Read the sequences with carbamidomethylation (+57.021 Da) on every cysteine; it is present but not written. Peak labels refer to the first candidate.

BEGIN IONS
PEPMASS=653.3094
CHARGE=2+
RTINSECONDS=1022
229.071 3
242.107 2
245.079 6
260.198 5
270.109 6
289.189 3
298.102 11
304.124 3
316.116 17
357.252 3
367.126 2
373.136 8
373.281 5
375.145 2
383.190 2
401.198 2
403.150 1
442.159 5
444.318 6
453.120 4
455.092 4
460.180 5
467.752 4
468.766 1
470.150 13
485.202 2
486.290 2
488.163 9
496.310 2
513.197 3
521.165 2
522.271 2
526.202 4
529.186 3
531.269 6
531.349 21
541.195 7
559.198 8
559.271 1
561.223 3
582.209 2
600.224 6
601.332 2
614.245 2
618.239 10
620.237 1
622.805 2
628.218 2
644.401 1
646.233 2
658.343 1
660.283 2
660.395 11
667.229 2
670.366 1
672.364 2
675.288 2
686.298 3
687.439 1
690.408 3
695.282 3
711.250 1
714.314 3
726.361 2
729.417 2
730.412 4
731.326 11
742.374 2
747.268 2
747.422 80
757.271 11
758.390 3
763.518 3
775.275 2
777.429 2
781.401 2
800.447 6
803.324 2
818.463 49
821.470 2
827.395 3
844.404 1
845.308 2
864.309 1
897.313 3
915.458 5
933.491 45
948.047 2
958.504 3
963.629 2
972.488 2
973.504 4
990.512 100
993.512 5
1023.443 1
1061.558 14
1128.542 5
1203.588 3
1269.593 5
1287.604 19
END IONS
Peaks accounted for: 260.198 [y2+], 373.281 [y3+], 444.318 [y4+], 531.349 [y5+], 660.395 [y6+], 747.422 [y7+], 818.463 [y8+], 933.491 [y9+], 990.512 [y10+], 1061.558 [y11+], 245.079 [b2+], 316.116 [b3+], 373.136 [b4+], 488.163 [b5+], 559.198 [b6+], 646.233 [b7+], 775.275 [b8+], 729.417 [y7-H2O+], 800.447 [y8-H2O+], 522.271 [y11-H2O++], 298.102 [b3-H2O+], 470.150 [b5-H2O+], 541.195 [b6-H2O+], 628.218 [b7-H2O+], 757.271 [b8-H2O+], 618.239 [a7+]
Peptide: (fo)-DTAGDASESALLK
Estimated confidence: 0.70
Lower-ranked matches: DT(fo)AGDASESALLK [0.10]
Too few site-determining ions to place the modification firmly.
Observed mass: 1304.604 Da

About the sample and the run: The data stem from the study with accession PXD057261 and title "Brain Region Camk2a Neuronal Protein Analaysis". Source species: Mus musculus. Experimental condition: extract: BONCAT-labelled protein enrichment (DBCO beads). Proteolytic enzyme: trypsin. What were the spectra measured on? timsTOF Pro.